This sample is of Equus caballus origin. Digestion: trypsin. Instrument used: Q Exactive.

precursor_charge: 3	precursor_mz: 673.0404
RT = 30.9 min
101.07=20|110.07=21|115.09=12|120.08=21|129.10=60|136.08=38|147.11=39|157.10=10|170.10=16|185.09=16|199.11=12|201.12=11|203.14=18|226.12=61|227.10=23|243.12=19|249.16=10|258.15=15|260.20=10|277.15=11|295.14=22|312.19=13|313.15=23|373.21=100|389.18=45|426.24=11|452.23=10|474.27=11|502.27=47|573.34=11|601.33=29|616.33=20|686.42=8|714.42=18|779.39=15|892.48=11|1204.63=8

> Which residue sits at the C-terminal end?
Lysine [K].

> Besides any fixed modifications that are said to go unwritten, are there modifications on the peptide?
None.

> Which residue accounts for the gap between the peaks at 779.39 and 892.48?
A difference of 113.09 is observed; it matches leucine or isoleucine (L/I), residue mass 113.08.

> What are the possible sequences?
PQYLVLVPSQLYSGVPEK (confident, 99%)

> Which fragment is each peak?
101.07 immonium Q, 129.10 y1-H2O, 136.08 immonium Y, 147.11 y1, 157.10 internal GV, 185.09 internal PS, 199.11 internal PE-CO, 226.12 b2, 227.10 internal PE, 249.16 internal YL-CO, 258.15 y2-H2O, 277.15 internal YL, 295.14 internal PSQ-H2O, 313.15 internal PSQ, 373.21 y3, 389.18 b3, 426.24 internal PSQL, 474.27 a4, 502.27 b4, 573.34 a5, 601.33 b5, 616.33 y6, 686.42 a6, 714.42 b6, 779.39 y7, 892.48 y8, 1204.63 y11

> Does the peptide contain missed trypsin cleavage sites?
Missed cleavages: none.